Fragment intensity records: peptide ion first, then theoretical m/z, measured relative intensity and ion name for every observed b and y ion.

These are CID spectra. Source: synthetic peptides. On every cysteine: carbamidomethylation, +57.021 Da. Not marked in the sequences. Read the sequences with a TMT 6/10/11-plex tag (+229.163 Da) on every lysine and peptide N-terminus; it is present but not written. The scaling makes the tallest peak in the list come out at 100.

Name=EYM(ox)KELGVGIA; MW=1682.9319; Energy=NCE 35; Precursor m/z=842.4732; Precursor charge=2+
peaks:
  797.949/100 b10(2+)
  741.407/67 b9(2+)
  712.897/63 b8(2+)
  663.362/22 b7(2+)
  634.852/16 b6(2+)
  578.310/13 b5(2+)
  1325.734/6 y10
  359.229/5 y4
  522.276/4 b2
  658.377/4 y7
  1026.569/4 b4
  1155.612/4 b5
  529.334/3 y6
  581.839/3 y9(2+)
  669.312/3 b3
  1015.635/3 y8
  1162.670/3 y9
  1268.696/2 b6
  416.250/1 y5

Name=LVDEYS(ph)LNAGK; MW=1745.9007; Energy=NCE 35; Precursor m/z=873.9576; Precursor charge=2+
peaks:
  557.350/100 b3
  686.392/99 b4
  376.276/81 y1
  731.461/41 y5
  618.377/40 y4
  702.834/29 y10(2+)
  343.254/28 b1
  849.456/27 b5
  1404.661/19 y10
  433.297/18 y2
  442.323/18 b2
  1243.581/16 b8
  504.334/14 y3
  1371.640/14 b10
  898.460/11 y6
  1305.593/11 y9
  1190.566/9 y8
  1314.618/7 b9
  1016.454/6 b6
  1061.523/6 y7
  595.786/2 y8(2+)
  1129.538/1 b7

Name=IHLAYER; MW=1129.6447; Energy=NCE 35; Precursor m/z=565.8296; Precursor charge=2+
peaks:
  788.405/100 y6
  956.540/57 b6
  480.313/49 b2
  664.434/48 b4
  343.254/39 b1
  593.397/31 b3
  538.262/30 y4
  651.346/30 y5
  332.721/24 b4(2+)
  827.498/23 b5
  175.119/22 y1
  478.774/15 b6(2+)
  414.252/11 b5(2+)
  394.706/10 y6(2+)
  467.225/9 y3
  269.635/4 y4(2+)
  304.162/4 y2

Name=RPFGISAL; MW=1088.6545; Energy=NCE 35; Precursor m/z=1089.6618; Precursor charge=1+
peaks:
  958.567/100 b7
  386.271/63 b1
  704.398/56 y7
  887.530/28 b6
  800.498/18 b5
  687.414/15 b4
  630.393/10 b3
  460.277/2 y5
  483.324/2 b2

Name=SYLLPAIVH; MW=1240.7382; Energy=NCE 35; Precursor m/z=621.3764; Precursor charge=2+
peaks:
  706.434/100 b4
  255.145/48 y2
  874.524/41 b6
  987.608/41 b7
  1086.676/41 b8
  536.319/30 y5
  593.350/21 b3
  439.266/13 y4
  480.266/11 b2
  368.229/8 y3
  317.202/3 b1
  381.747/3 y7(2+)
  649.403/3 y6

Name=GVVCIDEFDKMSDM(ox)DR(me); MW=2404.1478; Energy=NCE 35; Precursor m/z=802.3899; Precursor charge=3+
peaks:
  977.986/100 b13(2+)
  1109.018/40 b15(2+)
  873.470/37 b6
  1264.608/31 b9
  766.850/29 y10(2+)
  571.281/22 y7(2+)
  784.296/21 y6
  758.443/14 b5
  876.957/13 b11(2+)
  451.197/12 y3
  702.328/11 y9(2+)
  811.437/10 b10(2+)
  1002.513/8 b7
  645.359/6 b4
  1010.455/6 y14(2+)
  485.328/5 b3
  653.256/5 y5
  920.473/5 b12(2+)
  386.260/4 b2
  628.794/4 y8(2+)
  960.921/4 y13(2+)
  287.192/3 b1
  1051.504/3 b14(2+)
  1149.581/3 b8
  824.363/2 y11(2+)
  1059.989/2 y15(2+)
  566.224/1 y4
  880.905/1 y12(2+)
  1141.554/1 y7

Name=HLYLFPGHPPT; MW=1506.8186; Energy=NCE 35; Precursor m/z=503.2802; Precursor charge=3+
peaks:
  605.304/100 y6
  378.734/86 b4(2+)
  452.268/51 b5(2+)
  756.461/37 b4
  314.171/27 y3
  322.192/27 b3(2+)
  643.377/26 b3
  597.835/24 b8(2+)
  752.373/24 y7
  303.156/23 y6(2+)
  480.313/17 b2
  376.690/15 y7(2+)
  646.361/14 b9(2+)
  903.529/13 b5
  865.457/10 y8
  217.118/6 y2
  367.229/5 b1
  451.230/3 y4
  433.232/2 y8(2+)
  508.251/1 y5

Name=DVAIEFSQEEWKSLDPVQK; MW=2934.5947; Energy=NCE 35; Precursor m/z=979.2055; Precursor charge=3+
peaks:
  1118.581/100 b15(2+)
  700.456/62 y4
  1119.588/27 b8
  757.429/12 b5
  779.971/8 y9(2+)
  844.493/8 y10(2+)
  376.276/7 y1
  515.303/7 b3
  815.482/7 y5
  961.009/7 b12(2+)
  1004.525/7 b13(2+)
  1090.094/7 y14(2+)
  1246.676/7 y17(2+)
  628.387/6 b4
  904.498/6 b6
  1015.599/6 y7
  1016.559/6 y13(2+)
  345.197/5 b1
  504.334/5 y2
  686.932/5 y8(2+)
  1061.067/5 b14(2+)
  1154.615/5 y15(2+)
  444.266/4 b2
  928.567/4 y6
  1296.210/4 y18(2+)
  1377.674/4 b10
  1211.157/3 y16(2+)
  1216.641/3 b17(2+)
  1248.631/3 b9
  603.403/2 y3
  909.014/2 y11(2+)
  991.530/2 b7
  1280.670/2 b18(2+)
  1372.856/2 y8
  1563.753/1 b11

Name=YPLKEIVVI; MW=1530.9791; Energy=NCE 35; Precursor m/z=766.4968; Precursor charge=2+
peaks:
  651.415/100 b7(2+)
  700.950/85 b8(2+)
  601.881/41 b6(2+)
  545.339/20 b5(2+)
  1139.760/15 y8
  393.234/11 b1
  603.370/7 b3
  480.818/3 b4(2+)

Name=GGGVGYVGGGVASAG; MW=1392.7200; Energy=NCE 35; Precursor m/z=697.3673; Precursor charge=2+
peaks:
  819.456/100 b7
  575.278/75 y8
  674.347/75 y9
  720.388/58 b6
  1089.589/58 b11
  500.303/33 b4
  1160.626/33 b12
  894.432/25 y11
  990.521/25 b10
  305.146/17 y4
  876.478/17 b8
  933.499/17 b9
  1050.521/17 y13
  234.108/8 y3
  518.257/8 y7
  557.324/8 b5

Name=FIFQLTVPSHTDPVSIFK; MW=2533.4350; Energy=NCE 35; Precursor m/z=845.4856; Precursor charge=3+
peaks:
  919.581/100 y6
  808.438/81 b12(2+)
  728.904/65 y11(2+)
  1078.650/35 b7
  1034.608/26 y7
  979.581/25 b6
  1079.609/24 y17(2+)
  723.460/21 y4
  523.344/19 y2
  1135.656/19 y8
  750.924/18 b11(2+)
  637.391/17 b3
  636.428/16 y3
  765.450/16 b4
  906.498/14 b14(2+)
  490.323/13 b2
  878.534/13 b5
  1456.800/13 y11
  376.276/9 y1
  700.400/7 b10(2+)
  778.438/7 y12(2+)
  822.529/7 y5
  377.239/5 b1
  828.962/4 y13(2+)
  1023.067/4 y16(2+)
  1006.556/3 b16(2+)
  1262.735/3 b9
  949.533/2 y15(2+)
  1272.715/2 y9
  1359.747/2 y10
  460.294/1 y6(2+)
  517.808/1 y7(2+)
  680.377/1 y10(2+)
  856.964/1 b13(2+)
  885.504/1 y14(2+)

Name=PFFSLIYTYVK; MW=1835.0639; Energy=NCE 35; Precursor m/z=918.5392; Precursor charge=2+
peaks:
  902.518/100 y5
  821.476/94 b5
  934.560/90 b6
  739.455/67 y4
  376.276/64 y1
  1215.719/58 y8
  708.392/49 b4
  474.291/44 b2
  621.360/43 b3
  1015.603/43 y6
  1097.623/43 b7
  638.407/42 y3
  1460.803/38 b10
  1362.787/35 y9
  475.344/34 y2
  1128.687/27 y7
  1198.671/27 b8
  1509.855/8 y10
  1361.734/5 b9
  508.305/3 y6(2+)
  681.897/2 y9(2+)
  327.223/1 b1
  564.847/1 y7(2+)